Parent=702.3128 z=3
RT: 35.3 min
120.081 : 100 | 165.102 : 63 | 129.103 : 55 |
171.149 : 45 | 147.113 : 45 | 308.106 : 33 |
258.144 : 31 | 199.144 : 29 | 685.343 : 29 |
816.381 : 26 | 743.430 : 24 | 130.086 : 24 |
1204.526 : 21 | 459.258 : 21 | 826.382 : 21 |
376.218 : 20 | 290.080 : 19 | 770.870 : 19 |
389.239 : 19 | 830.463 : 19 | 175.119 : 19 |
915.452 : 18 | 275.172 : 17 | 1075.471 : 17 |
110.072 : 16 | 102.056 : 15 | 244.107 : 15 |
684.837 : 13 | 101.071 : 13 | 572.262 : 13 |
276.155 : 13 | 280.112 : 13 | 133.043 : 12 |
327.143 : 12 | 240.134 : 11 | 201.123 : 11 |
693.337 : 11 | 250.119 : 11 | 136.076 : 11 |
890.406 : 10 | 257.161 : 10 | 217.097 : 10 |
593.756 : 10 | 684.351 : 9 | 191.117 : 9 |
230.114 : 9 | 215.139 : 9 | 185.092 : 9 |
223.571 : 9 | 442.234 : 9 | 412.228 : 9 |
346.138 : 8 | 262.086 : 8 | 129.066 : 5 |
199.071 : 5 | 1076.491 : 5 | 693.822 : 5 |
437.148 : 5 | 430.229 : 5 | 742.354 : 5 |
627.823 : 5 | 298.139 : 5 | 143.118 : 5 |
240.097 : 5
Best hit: FC(+57.02)EQGDGGTEGHSPSGILEK 99%
Modifications: carbamidomethylation on C2 | Chemical formula: C87H133N25O34S | Cleavages seen: 11 of 19 | Protein match: Band 3 anion transport protein (SLC4A1, P02730) | Position in protein: 200-219 | Species: Homo sapiens | Measured neutral mass: 2103.917 Da | Residues the ladder does not order: F1-C2, T9-H12, P14-I17
Assigned peaks:
120.081 : 100 F immonium | 165.102 : 63 ? | 129.103 : 55 y1-18 |
171.149 : 45 ? | 147.113 : 45 y1 | 308.106 : 33 b2 |
258.144 : 31 y2-18 | 199.144 : 29 ? | 685.343 : 29 ? |
816.381 : 26 ? | 743.430 : 24 y7 | 130.086 : 24 y1-17 |
1204.526 : 21 ? | 459.258 : 21 ? | 826.382 : 21 y17-17(2+) |
376.218 : 20 ? | 290.080 : 19 ? | 770.870 : 19 y16(2+) |
389.239 : 19 y3 | 830.463 : 19 y8 | 175.119 : 19 ? |
915.452 : 18 ? | 275.172 : 17 ? | 1075.471 : 17 ? |
110.072 : 16 H immonium | 102.056 : 15 E immonium | 244.107 : 15 ? |
684.837 : 13 y14(2+) | 101.071 : 13 Q immonium | 572.262 : 13 ? |
276.155 : 13 y2 | 280.112 : 13 a2 | 133.043 : 12 C(cam) immonium |
327.143 : 12 ? | 240.134 : 11 ? | 201.123 : 11 ? |
693.337 : 11 ? | 250.119 : 11 ? | 136.076 : 11 ? |
890.406 : 10 y18-18(2+) | 257.161 : 10 ? | 217.097 : 10 ? |
593.756 : 10 ? | 684.351 : 9 ? | 191.117 : 9 ? |
230.114 : 9 ? | 215.139 : 9 ? | 185.092 : 9 ? |
223.571 : 9 ? | 442.234 : 9 ? | 412.228 : 9 ? |
346.138 : 8 ? | 262.086 : 8 ? | 129.066 : 5 ? |
199.071 : 5 ? | 1076.491 : 5 ? | 693.822 : 5 ? |
437.148 : 5 b3 | 430.229 : 5 ? | 742.354 : 5 y15(2+) |
627.823 : 5 y12(2+) | 298.139 : 5 ? | 143.118 : 5 ? |
240.097 : 5 ?
Another precursor seems to contribute: VVEC(+57.02)VMLC(+57.02)HGAK [z=2] - b2 199.144, y3 275.172, y4 412.228, y5 572.262, y6 685.343, y7 816.381, y8 915.452, y10 1204.526

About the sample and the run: Organism of origin: Homo sapiens. Conditions of this sample: material: liver tissue; method: LC-MS/MS, Q Exactive HF. Fragmented using HCD.